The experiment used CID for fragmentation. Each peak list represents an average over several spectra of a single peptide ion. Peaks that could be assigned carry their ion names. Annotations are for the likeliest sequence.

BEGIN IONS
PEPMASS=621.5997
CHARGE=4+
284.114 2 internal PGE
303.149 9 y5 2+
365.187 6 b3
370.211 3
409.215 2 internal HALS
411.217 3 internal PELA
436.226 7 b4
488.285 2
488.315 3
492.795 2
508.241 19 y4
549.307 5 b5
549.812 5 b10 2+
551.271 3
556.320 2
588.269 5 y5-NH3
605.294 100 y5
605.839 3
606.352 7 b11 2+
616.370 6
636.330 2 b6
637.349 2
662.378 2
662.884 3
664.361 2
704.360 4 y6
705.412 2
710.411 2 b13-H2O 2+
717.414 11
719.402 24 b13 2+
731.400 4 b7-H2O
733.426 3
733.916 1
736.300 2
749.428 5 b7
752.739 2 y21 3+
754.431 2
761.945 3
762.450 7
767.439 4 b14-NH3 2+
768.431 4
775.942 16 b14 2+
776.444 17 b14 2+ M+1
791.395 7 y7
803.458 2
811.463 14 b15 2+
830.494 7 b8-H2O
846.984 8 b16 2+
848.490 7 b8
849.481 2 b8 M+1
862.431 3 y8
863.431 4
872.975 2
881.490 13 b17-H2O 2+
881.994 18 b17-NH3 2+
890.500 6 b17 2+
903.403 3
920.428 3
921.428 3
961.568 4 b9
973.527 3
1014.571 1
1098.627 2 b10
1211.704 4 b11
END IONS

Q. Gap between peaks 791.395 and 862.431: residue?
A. They sit 71.036 apart, and that matches alanine (A) (residue mass 71.037).

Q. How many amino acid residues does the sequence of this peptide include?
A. Its length is 23 residues.

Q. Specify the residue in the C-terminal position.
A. R, arginine.

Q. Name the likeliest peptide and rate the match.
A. NLHALSLVLHLPELAASVPGEFR
Estimated confidence: high

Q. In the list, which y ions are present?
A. y4, y5, y6, y7, y8 and y21.